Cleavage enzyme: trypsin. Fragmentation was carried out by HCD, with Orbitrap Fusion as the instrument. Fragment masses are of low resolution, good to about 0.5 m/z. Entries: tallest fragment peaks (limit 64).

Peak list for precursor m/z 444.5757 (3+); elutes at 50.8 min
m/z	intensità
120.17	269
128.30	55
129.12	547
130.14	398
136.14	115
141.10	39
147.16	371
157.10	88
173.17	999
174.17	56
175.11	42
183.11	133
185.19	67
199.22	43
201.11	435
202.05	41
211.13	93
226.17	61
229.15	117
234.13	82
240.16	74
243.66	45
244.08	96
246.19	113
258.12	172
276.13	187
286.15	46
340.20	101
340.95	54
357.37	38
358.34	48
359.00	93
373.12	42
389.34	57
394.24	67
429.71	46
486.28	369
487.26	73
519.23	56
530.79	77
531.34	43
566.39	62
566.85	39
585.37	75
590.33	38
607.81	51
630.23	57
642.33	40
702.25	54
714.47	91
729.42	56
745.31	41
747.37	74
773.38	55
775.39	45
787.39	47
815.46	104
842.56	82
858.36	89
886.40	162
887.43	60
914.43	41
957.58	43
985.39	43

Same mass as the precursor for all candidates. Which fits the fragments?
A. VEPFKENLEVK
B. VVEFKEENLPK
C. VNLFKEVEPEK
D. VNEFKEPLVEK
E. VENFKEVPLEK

Option E.

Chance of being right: 0.99
Labelled peaks: imm F 120.17 | y1-H2O 129.12 | y1 147.16 | a2 201.11 | b2-H2O 211.13 | b2 229.15 | y4++ 243.66 | y2-H2O 258.12 | y2 276.13 | y3 389.34 | y4 486.28 | y4 13C 487.26 | y5 585.37 | y6 714.47 | b6-H2O 729.42 | b6 747.37 | y7 842.56